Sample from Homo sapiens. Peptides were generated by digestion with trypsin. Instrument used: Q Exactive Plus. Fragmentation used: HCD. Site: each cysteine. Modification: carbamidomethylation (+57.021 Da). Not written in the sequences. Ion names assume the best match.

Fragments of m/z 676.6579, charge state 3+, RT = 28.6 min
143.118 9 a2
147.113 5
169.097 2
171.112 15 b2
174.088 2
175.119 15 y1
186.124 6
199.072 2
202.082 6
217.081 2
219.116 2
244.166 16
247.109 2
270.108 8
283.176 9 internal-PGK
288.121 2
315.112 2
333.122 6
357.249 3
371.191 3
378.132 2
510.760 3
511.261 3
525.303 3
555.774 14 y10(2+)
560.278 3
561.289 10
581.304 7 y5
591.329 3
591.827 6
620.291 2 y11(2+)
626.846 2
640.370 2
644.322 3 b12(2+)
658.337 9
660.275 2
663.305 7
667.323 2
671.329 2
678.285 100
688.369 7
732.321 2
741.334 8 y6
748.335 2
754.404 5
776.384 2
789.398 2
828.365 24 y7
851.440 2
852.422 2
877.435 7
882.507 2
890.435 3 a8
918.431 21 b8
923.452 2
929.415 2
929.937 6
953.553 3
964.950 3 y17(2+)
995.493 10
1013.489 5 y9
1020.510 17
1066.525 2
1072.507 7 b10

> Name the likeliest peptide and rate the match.
VAFERGEEPGKSCGYSVR
Chance of being right: 99%
Next best: none in contention

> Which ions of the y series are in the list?
y1, y5, y6, y7, y9, y10, y11 and y17.

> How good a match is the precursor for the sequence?
Using the theoretical m/z of 676.6583, one obtains an error of -0.6 ppm.

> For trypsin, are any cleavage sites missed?
The enzyme failed to cut after R5 and K11, giving a count of 2.